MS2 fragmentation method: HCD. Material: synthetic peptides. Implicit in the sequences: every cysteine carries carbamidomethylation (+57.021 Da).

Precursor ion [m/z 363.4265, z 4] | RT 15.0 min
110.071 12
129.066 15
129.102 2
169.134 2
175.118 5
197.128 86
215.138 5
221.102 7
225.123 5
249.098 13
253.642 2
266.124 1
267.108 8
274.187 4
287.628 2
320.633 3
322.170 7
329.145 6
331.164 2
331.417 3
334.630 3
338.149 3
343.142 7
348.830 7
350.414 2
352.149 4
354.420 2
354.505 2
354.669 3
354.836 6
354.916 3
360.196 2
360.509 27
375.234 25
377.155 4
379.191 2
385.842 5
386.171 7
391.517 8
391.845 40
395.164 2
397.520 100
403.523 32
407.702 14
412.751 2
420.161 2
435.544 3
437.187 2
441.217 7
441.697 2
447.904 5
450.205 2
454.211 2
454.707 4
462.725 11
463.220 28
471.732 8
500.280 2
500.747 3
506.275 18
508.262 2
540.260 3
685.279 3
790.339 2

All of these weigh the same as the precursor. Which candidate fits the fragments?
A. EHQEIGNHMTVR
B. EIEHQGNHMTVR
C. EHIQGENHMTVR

Answer: B, EIEHQGNHMTVR. Matches (b and y ions) = 11 for A, 13 for B and 9 for C.

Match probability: 99%
Explained peaks:
  175.118 y1
  274.187 y2
  375.234 y3
  506.275 y4
  253.642 y4++
  322.170 y5++
  379.191 y6++
  407.702 y7++
  471.732 y8++
  540.260 y9++
  360.509 y9+++
  403.523 y10+++
  441.217 y11+++
  331.164 y11++++
  462.725 y8-H2O++
  463.220 y8-NH3++
  225.123 b2-H2O
  790.339 b7-H2O
  215.138 a2
  377.155 EHQ-H2O internal
  395.164 EHQ internal
  437.187 HQGN internal
  110.071 imm(H)
  331.417 y11++++ isotope